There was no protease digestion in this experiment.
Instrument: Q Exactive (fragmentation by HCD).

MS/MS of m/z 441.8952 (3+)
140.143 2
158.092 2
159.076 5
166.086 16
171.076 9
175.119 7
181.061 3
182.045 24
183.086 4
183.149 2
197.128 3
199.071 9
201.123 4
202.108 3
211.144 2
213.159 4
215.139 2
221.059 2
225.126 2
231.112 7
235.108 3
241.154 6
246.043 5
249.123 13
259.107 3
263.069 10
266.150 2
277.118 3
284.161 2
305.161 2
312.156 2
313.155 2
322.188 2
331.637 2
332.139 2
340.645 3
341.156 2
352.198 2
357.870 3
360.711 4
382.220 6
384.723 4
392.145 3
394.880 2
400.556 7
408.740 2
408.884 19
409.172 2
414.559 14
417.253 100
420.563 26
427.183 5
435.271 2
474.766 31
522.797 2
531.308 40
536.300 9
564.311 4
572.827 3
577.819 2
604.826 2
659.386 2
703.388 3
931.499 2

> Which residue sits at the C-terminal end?
R, arginine.

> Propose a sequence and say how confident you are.
DM(ox)LDIREIFR
Reliability: 0.99
Lower-ranked matches: n/a

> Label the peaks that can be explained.
y1-NH3: 158.092
y1: 175.119
b2-CH4SO: 199.071
b2: 263.069
y2-NH3: 305.161
b3-CH4SO: 312.156
y2: 322.188
y5-NH3++: 352.198
y5++: 360.711
y6-NH3++: 408.740
y6++: 417.253
parent-CH4SO+++: 420.563
b4-CH4SO: 427.183
y3: 435.271
y7++: 474.766
y8-NH3++: 522.797
y8++: 531.308
y4: 564.311
y9-CH4SO++: 572.827
y9++: 604.826
y5-NH3: 703.388
y7-NH3: 931.499

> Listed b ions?
b2.